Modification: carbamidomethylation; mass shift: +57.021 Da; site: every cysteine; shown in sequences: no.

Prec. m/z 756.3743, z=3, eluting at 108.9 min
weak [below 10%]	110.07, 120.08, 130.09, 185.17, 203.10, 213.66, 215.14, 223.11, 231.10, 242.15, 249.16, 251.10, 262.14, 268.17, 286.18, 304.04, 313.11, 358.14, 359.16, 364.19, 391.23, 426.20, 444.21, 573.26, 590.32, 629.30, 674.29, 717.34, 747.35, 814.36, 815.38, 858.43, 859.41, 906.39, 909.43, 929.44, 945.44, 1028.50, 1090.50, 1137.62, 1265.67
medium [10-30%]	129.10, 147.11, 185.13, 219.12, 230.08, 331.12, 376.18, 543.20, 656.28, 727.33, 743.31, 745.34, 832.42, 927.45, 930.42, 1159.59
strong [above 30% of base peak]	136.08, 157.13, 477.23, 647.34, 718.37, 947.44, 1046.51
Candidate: AITESDGALSYLVN(deam)NAGITNDK
Match confidence: secure
Modified residues: deamidation on N14 | Formula: C96H155N25O38 | Explained intensity: 83% | Bonds covered: 16 of 21 | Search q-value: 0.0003 | Source protein: 3-oxoacyl-[acyl-carrier-protein] reductase (fabG, A0AAI8MLH5) | Protein's organism: Helicobacter cinaedi | Neutral mass: 2266.101 Da
Peak assignments: 129.10 -> y1-H2O, 130.09 -> y1-NH3, 136.08 -> Imm-Y, 147.11 -> y1, 157.13 -> a2, 185.13 -> b2, 203.10 -> int. TE-CO, 215.14 -> int. IT, 223.11 -> int. SY-CO, 230.08 -> int. N(deam)N, 231.10 -> int. TE, 242.15 -> int. GAL, 251.10 -> int. SY, 262.14 -> y2, 268.17 -> b3-H2O, 286.18 -> b3, 313.11 -> int. TND-H2O, 331.12 -> int. TND, 358.14 -> int. N(deam)NAG, 359.16 -> y3-NH3, 364.19 -> int. LSY, 376.18 -> y3, 444.21 -> int. ITND, 477.23 -> y4, 590.32 -> y5, 647.34 -> y6, 656.28 -> b7-H2O, 674.29 -> b7, 717.34 -> a8, 718.37 -> y7, 727.33 -> b8-H2O, 745.34 -> b8, 832.42 -> y8, 927.45 -> b10-H2O, 929.44 -> y9-H2O, 930.42 -> y9-NH3, 945.44 -> b10, 947.44 -> y9, 1028.50 -> y10-H2O, 1046.51 -> y10, 1090.50 -> b11-H2O, 1159.59 -> y11

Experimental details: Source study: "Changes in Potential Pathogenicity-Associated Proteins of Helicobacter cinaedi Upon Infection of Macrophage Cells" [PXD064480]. Species of origin: Helicobacter cinaedi CCUG 18818 = ATCC BAA-847. Proteome of Helicobacter cinaedi strain BAA-847 was profiled under standard culture conditions and after 24 h infection of M1-type macrophages derived from donor blood, to find proteins linked to pathogenicity and foam cell formation. Recorded for this sample: strain: ATCC BAA-847. Enzyme: trypsin. The measurements were made on Q Exactive HF.